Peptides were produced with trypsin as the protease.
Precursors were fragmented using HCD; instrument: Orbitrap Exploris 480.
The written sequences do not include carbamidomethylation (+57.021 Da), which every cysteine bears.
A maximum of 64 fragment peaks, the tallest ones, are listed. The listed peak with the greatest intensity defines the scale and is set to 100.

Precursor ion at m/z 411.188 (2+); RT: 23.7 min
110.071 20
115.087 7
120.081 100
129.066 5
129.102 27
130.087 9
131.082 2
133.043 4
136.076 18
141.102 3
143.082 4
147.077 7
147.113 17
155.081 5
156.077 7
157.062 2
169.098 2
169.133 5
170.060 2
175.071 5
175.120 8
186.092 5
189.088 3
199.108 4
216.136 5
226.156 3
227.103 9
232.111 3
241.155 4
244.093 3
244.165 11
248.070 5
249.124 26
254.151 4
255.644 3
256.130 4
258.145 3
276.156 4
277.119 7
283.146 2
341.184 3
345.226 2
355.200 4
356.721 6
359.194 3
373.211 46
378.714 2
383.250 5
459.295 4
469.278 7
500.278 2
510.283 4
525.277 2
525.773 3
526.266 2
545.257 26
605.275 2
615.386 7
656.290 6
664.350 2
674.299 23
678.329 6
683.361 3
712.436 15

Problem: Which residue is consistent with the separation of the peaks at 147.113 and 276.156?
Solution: With a residue mass of 129.043, glutamate (E) matches the gap of 129.043.

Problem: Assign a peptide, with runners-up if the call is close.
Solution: FEGDPEK, near certain

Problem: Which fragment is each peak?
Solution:
147.113,y1
276.156,y2
373.211,y3
545.257,y5
674.299,y6
277.119,b2
129.102,y1-H2O
130.087,y1-NH3
258.145,y2-H2O
355.200,y3-H2O
656.290,y6-H2O
249.124,a2
199.108,int PE-CO
227.103,int PE
120.081,imm(F)

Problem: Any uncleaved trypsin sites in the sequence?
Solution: It has none.

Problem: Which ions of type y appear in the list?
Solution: y1, y2, y3, y5 and y6.